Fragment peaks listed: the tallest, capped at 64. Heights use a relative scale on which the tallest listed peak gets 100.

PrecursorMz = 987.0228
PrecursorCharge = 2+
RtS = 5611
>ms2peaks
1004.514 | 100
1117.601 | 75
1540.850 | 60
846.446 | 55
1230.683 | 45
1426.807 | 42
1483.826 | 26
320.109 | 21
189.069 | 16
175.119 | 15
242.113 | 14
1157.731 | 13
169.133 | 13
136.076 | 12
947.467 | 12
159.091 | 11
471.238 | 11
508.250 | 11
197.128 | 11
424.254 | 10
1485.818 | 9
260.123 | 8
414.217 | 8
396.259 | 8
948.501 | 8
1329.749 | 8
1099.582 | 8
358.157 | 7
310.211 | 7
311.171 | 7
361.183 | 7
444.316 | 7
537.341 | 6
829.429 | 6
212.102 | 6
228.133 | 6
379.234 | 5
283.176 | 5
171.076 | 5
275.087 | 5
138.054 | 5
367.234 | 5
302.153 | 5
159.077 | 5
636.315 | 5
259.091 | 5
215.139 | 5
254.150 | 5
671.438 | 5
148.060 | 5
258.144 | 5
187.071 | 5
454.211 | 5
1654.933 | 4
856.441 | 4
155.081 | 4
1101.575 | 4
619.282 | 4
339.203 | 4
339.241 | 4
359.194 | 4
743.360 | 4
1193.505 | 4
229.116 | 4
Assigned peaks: y9 = 1004.51, y10 = 1117.60, y15 = 1540.85, y7 = 846.45, y11 = 1230.68, y13 = 1426.81, y14 = 1483.83, b3 = 320.11, b2 = 189.07, y1 = 175.12, internal PV-28 = 169.13, y4 = 508.25, internal PV = 197.13, y12 = 1329.75, y10-18 = 1099.58, internal PVL = 310.21, internal GGPV = 311.17, y3 = 361.18, internal GGP = 212.10, internal LGG = 228.13, internal GPVL = 367.23, internal GML = 302.15, internal GT = 159.08, y5 = 636.32, internal GPV = 254.15, internal GE = 187.07, b9 = 856.44, internal GP = 155.08, y5-17 = 619.28, internal PLQ = 339.20, b8 = 743.36
Putative IDs:
1. MGMLGGPVLLGTPLQFGER: almost certain, 99%
Modified residues: none; Elemental formula: C88H145N23O24S2; Mass error: +1.8 ppm; Bonds covered: 14 of 18; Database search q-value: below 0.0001

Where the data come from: Species: Ovis aries. Protease used: trypsin. Recorded on Q Exactive Plus.